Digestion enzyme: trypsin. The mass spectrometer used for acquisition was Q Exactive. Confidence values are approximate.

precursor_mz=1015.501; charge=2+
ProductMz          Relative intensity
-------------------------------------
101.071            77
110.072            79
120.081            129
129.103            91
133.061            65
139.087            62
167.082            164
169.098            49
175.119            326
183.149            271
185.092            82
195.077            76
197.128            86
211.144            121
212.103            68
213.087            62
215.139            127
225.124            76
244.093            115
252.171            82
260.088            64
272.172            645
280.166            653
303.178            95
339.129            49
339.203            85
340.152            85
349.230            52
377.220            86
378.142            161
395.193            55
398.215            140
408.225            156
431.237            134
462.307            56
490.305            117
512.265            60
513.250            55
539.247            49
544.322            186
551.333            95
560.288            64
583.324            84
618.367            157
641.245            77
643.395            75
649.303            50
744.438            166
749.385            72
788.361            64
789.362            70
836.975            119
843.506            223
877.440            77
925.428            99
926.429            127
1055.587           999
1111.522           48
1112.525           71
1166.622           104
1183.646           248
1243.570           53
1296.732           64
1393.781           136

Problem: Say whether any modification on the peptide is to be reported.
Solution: Yes. To report: phosphorylation on S6.

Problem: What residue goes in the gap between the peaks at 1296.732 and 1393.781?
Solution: The match is proline (P): gap 97.049, residue mass 97.053.

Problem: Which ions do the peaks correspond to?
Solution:
175.119	y1 +R
303.178	y2 +Q
431.237	y3 +Q
544.322	y4 +L
643.395	y5 +V
744.438	y6 +T
843.506	y7 +V
1055.587	y9 +PD
1183.646	y10 +Q
1296.732	y11 +I
1393.781	y12 +P
260.088	b3 +DGS
1166.622	y10-NH3
583.324	y10-H2O++
836.975	y15-H3PO4++
339.129	b4-H2O
539.247	b6-H3PO4
749.385	b8-H3PO4
877.440	b9-H3PO4
339.203	PIQ internal
378.142	PIS[Phospho] internal
101.071	imm(Q)

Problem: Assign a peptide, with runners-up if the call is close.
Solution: DGSPIS[Phospho]PIQPDVTVLQQR
Probability correct: 98%

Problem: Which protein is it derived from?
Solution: Two-component system protein A (hcp-1, Q7RZ05), residues 625 to 642.

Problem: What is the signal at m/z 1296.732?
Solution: That peak, m/z 1296.732, is y11: the last 11 residues (IQPDVTVLQQR), charge 1+.

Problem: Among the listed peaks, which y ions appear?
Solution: y1, y2, y3, y4, y5, y6, y7, y9, y10, y11 and y12.